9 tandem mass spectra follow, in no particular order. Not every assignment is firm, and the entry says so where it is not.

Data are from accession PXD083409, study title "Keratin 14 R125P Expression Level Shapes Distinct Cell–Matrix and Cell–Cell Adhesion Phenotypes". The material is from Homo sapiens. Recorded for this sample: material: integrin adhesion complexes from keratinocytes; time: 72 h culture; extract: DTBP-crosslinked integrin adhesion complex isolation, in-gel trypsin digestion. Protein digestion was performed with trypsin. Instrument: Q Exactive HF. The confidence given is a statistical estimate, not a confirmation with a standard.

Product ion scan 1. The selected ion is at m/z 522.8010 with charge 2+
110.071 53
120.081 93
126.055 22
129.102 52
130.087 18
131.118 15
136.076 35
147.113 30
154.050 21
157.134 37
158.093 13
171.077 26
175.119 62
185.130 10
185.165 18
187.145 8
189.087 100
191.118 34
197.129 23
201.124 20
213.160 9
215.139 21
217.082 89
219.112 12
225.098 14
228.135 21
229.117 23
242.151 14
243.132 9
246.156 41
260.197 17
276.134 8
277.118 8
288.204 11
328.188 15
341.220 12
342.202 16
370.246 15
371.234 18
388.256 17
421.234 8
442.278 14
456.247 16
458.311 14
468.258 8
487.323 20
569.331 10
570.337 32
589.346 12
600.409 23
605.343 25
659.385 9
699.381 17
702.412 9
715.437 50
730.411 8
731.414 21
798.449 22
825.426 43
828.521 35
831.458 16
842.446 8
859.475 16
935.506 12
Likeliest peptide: SEIDLVQIK - 98%
Ions assigned:
110.071 53 none
120.081 93 none
126.055 22 none
129.102 52 y(1)-H2O
130.087 18 y(1)-NH3
131.118 15 none
136.076 35 none
147.113 30 y(1)
154.050 21 none
157.134 37 none
158.093 13 none
171.077 26 none
175.119 62 none
185.130 10 none
185.165 18 none
187.145 8 none
189.087 100 a(2)
191.118 34 none
197.129 23 none
201.124 20 none
213.160 9 none
215.139 21 none
217.082 89 b(2)
219.112 12 none
225.098 14 none
228.135 21 none
229.117 23 none
242.151 14 none
243.132 9 none
246.156 41 none
260.197 17 y(2)
276.134 8 none
277.118 8 none
288.204 11 none
328.188 15 int. DLV
341.220 12 int. LVQ
342.202 16 int. IDL
370.246 15 y(3)-H2O
371.234 18 y(3)-NH3
388.256 17 y(3)
421.234 8 none
442.278 14 none
456.247 16 int. DLVQ
458.311 14 none
468.258 8 none
487.323 20 y(4)
569.331 10 none
570.337 32 none
589.346 12 none
600.409 23 y(5)
605.343 25 none
659.385 9 none
699.381 17 none
702.412 9 none
715.437 50 y(6)
730.411 8 none
731.414 21 none
798.449 22 none
825.426 43 none
828.521 35 y(7)
831.458 16 none
842.446 8 none
859.475 16 none
935.506 12 none

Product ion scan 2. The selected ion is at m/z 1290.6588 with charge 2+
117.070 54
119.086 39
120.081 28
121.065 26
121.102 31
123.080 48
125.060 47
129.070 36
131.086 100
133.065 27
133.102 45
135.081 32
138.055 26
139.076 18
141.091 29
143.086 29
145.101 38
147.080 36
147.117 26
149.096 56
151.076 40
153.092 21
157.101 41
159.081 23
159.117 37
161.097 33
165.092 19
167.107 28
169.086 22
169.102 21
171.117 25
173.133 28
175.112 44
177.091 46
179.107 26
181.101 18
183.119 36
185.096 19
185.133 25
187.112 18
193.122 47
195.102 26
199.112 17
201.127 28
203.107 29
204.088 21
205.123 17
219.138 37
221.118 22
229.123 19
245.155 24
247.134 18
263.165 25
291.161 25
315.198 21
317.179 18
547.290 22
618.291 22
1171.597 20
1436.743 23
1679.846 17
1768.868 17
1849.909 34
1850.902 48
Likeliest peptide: NDFQLIGIQDGYLSLLQDSGEVR - 45%
Ions assigned:
117.070 54 none
119.086 39 none
120.081 28 imm F
121.065 26 none
121.102 31 none
123.080 48 none
125.060 47 none
129.070 36 none
131.086 100 none
133.065 27 none
133.102 45 none
135.081 32 none
138.055 26 none
139.076 18 none
141.091 29 none
143.086 29 none
145.101 38 none
147.080 36 none
147.117 26 none
149.096 56 none
151.076 40 none
153.092 21 none
157.101 41 none
159.081 23 none
159.117 37 none
161.097 33 none
165.092 19 none
167.107 28 none
169.086 22 none
169.102 21 none
171.117 25 none
173.133 28 none
175.112 44 none
177.091 46 none
179.107 26 none
181.101 18 none
183.119 36 none
185.096 19 none
185.133 25 none
187.112 18 none
193.122 47 none
195.102 26 none
199.112 17 none
201.127 28 none
203.107 29 none
204.088 21 none
205.123 17 none
219.138 37 none
221.118 22 none
229.123 19 none
245.155 24 none
247.134 18 none
263.165 25 none
291.161 25 none
315.198 21 none
317.179 18 none
547.290 22 y(5)
618.291 22 b(5)
1171.597 20 none
1436.743 23 y(13)
1679.846 17 y(15)
1768.868 17 none
1849.909 34 y(17)
1850.902 48 y(17)+i

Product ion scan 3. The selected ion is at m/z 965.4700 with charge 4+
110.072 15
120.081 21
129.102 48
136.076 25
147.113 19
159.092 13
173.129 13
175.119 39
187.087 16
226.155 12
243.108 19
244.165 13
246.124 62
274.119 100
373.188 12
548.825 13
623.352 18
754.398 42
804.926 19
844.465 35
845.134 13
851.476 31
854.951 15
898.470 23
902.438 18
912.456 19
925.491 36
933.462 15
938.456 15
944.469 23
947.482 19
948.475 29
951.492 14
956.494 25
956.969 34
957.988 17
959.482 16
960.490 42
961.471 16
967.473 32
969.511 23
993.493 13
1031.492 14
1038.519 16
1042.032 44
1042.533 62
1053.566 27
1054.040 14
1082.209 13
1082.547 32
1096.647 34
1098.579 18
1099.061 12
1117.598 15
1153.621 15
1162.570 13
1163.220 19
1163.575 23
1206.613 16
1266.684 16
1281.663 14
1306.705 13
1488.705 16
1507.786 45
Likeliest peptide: SWVNQMESQTGEASKLPYDVTPEQALAHEEVKTR - 90%
Ions assigned:
110.072 15 imm H
120.081 21 none
129.102 48 none
136.076 25 imm Y
147.113 19 none
159.092 13 imm W
173.129 13 none
175.119 39 y(1)
187.087 16 none
226.155 12 none
243.108 19 none
244.165 13 none
246.124 62 a(2)
274.119 100 b(2)
373.188 12 b(3)
548.825 13 none
623.352 18 none
754.398 42 y(13)^2
804.926 19 y(14)^2
844.465 35 none
845.134 13 none
851.476 31 none
854.951 15 none
898.470 23 y(7)
902.438 18 none
912.456 19 none
925.491 36 none
933.462 15 none
938.456 15 none
944.469 23 none
947.482 19 none
948.475 29 none
951.492 14 y(8)-H2O
956.494 25 none
956.969 34 none
957.988 17 none
959.482 16 none
960.490 42 none
961.471 16 none
967.473 32 none
969.511 23 y(8)
993.493 13 y(17)^2
1031.492 14 none
1038.519 16 y(28)^3
1042.032 44 y(18)^2
1042.533 62 y(18)^2+i
1053.566 27 none
1054.040 14 none
1082.209 13 y(29)^3
1082.547 32 y(29)^3+i
1096.647 34 none
1098.579 18 y(19)^2
1099.061 12 none
1117.598 15 none
1153.621 15 y(10)
1162.570 13 none
1163.220 19 none
1163.575 23 none
1206.613 16 none
1266.684 16 none
1281.663 14 none
1306.705 13 none
1488.705 16 none
1507.786 45 y(13)

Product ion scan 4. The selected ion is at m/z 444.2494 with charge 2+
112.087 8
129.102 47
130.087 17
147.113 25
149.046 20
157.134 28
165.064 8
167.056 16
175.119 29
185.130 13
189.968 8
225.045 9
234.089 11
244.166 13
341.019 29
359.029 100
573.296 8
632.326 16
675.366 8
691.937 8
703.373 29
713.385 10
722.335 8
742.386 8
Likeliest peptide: no reliable match

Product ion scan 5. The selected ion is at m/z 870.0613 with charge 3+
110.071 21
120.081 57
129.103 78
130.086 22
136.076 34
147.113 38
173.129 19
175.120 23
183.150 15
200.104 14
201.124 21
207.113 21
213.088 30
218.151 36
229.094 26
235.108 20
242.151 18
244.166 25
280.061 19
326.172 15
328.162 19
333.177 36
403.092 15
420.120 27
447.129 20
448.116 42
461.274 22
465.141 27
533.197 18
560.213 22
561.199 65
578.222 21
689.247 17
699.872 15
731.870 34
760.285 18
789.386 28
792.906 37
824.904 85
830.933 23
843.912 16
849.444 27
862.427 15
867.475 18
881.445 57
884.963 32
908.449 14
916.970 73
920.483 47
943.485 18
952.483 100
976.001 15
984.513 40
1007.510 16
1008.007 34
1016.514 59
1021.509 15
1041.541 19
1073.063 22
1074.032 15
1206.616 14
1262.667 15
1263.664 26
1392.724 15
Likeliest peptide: unidentified

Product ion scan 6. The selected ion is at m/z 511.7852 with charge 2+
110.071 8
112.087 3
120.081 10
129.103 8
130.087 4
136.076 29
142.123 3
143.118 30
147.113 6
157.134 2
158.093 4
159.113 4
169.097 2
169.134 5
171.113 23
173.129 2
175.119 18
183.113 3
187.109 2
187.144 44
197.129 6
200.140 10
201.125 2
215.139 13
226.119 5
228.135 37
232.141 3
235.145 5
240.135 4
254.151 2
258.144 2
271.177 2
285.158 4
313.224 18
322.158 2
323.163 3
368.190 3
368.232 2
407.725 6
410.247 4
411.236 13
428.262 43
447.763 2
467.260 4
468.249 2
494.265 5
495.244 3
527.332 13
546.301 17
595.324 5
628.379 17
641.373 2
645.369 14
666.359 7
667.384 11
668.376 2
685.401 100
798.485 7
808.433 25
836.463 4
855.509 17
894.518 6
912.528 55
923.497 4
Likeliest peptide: VSGLAGSIYR - 85%
Ions assigned:
110.071 8 none
112.087 3 imm R-NH3
120.081 10 none
129.103 8 none
130.087 4 none
136.076 29 imm Y
142.123 3 none
143.118 30 none
147.113 6 none
157.134 2 none
158.093 4 y(1)-NH3
159.113 4 a(2)
169.097 2 b(2)-H2O
169.134 5 none
171.113 23 none
173.129 2 none
175.119 18 y(1)
183.113 3 none
187.109 2 b(2)
187.144 44 none
197.129 6 none
200.140 10 none
201.125 2 none
215.139 13 none
226.119 5 b(3)-H2O
228.135 37 none
232.141 3 none
235.145 5 none
240.135 4 int. SGL-H2O
254.151 2 none
258.144 2 int. SGL
271.177 2 none
285.158 4 none
313.224 18 none
322.158 2 none
323.163 3 none
368.190 3 none
368.232 2 none
407.725 6 none
410.247 4 none
411.236 13 none
428.262 43 none
447.763 2 none
467.260 4 b(6)-H2O
468.249 2 none
494.265 5 none
495.244 3 none
527.332 13 none
546.301 17 none
595.324 5 y(5)
628.379 17 none
641.373 2 none
645.369 14 none
666.359 7 y(6)
667.384 11 b(8)-H2O
668.376 2 none
685.401 100 none
798.485 7 none
808.433 25 none
836.463 4 y(8)
855.509 17 none
894.518 6 none
912.528 55 none
923.497 4 y(9)

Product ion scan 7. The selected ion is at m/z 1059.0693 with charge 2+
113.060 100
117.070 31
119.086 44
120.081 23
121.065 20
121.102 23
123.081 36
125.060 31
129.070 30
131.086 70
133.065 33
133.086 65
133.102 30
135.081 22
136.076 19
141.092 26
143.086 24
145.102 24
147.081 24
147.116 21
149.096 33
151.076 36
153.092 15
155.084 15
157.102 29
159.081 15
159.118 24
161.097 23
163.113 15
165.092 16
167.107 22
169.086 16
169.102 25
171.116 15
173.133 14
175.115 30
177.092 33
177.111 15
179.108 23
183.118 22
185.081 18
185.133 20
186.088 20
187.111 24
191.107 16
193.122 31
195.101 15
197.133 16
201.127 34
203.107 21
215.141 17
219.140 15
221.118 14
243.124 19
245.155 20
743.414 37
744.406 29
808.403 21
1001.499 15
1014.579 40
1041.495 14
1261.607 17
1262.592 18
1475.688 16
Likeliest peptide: not identified

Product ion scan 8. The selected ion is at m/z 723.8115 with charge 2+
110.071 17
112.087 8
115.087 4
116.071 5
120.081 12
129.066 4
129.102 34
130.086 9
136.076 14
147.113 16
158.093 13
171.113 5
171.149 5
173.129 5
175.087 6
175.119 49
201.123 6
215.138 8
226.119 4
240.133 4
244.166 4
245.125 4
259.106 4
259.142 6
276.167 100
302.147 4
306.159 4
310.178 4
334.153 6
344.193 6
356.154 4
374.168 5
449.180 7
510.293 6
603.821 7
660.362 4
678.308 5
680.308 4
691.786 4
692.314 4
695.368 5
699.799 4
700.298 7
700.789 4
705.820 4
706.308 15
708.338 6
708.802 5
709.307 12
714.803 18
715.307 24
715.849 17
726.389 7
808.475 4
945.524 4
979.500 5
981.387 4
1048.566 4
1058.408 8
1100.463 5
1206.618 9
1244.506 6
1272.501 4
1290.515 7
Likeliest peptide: no confident match

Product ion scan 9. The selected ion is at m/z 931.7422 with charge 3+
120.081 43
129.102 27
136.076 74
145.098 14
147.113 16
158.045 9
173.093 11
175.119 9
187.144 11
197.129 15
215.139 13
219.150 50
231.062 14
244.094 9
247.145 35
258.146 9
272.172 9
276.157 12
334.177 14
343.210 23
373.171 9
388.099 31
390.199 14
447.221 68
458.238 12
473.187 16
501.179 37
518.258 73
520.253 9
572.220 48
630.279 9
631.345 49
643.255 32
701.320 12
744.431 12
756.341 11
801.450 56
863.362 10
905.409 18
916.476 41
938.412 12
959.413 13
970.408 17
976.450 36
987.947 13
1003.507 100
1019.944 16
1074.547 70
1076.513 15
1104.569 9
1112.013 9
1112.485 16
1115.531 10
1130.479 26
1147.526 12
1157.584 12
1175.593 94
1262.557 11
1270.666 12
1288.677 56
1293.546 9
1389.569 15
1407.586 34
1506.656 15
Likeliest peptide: no peptide assigned